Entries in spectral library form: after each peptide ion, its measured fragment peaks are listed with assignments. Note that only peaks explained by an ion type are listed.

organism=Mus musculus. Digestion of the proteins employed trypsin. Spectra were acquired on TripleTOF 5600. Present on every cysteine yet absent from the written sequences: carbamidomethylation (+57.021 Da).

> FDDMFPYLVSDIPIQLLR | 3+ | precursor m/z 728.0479
> 261.127 8 = int(PY),
> 374.212 7 = int(PYL),
> 529.350 13 = y4,
> 656.227 19 = b5,
> 739.483 100 = y6,
> 753.305 5 = b6,
> 852.560 34 = y7,
> 898.331 4 = b7-H2O,
> 916.345 14 = b7,
> 967.597 13 = y8,
> 1029.427 20 = b8,
> 1054.634 29 = y9,
> 1153.700 10 = y10,
> 1266.791 6 = y11,
> 1330.575 8 = b11
Confidence: 99%

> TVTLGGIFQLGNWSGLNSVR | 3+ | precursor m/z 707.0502
> 173.126 26 = a2,
> 201.123 21 = b2,
> 284.160 22 = b3-H2O,
> 361.217 18 = y3,
> 397.238 11 = b4-H2O,
> 458.237 11 = y4-NH3,
> 511.281 11 = b6-H2O,
> 642.393 14 = b7,
> 645.363 63 = y6,
> 732.390 100 = y7,
> 917.524 11 = b9,
> 918.483 39 = y8,
> 1032.506 47 = y9,
> 1089.534 98 = y10,
> 1202.628 54 = y11,
> 1330.703 10 = y12,
> 1477.759 15 = y13
Confidence: 99%

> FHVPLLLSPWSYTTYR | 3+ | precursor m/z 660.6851
> 285.140 35 = b2,
> 384.202 54 = b3,
> 439.229 8 = y3,
> 524.342 11 = int(PLLLS),
> 540.281 27 = y4,
> 594.338 19 = b5,
> 703.347 52 = y5,
> 707.411 8 = b6,
> 772.356 11 = y6-H2O,
> 790.383 100 = y6,
> 820.499 31 = b7,
> 889.531 18 = b8-H2O,
> 907.543 35 = b8,
> 976.453 73 = y7,
> 1055.507 9 = y8-H2O,
> 1073.486 76 = y8,
> 1160.526 14 = y9
Confidence: 99%